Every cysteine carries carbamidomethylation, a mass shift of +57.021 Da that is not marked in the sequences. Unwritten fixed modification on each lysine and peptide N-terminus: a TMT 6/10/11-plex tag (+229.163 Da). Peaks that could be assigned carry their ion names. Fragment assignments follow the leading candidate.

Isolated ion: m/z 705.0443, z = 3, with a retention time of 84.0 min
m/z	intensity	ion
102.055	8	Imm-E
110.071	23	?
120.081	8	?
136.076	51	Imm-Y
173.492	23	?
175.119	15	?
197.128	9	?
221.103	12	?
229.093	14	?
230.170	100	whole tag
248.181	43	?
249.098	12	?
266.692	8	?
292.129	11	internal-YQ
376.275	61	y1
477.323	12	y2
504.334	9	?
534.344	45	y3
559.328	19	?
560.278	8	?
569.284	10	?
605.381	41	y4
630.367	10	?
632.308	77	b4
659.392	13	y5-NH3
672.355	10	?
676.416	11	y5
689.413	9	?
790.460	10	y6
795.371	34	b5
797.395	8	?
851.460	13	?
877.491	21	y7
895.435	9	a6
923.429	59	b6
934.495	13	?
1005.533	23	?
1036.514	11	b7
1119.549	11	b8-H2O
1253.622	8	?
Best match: DTGEYQITVSNAAGTK (confidence 99%)
Precursor mass error: +0.3 ppm; Share of listed intensity explained: 66%; Bond coverage: 11 of 15; Order not shown by the fragments: D1-E4, T8-V9

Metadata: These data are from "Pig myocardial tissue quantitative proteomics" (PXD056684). In terms of species, the sample is from Sus scrofa domesticus. Sample conditions: strain: Large White; material: myocardial tissue. Protease: trypsin. Acquisition: HCD on Orbitrap Fusion.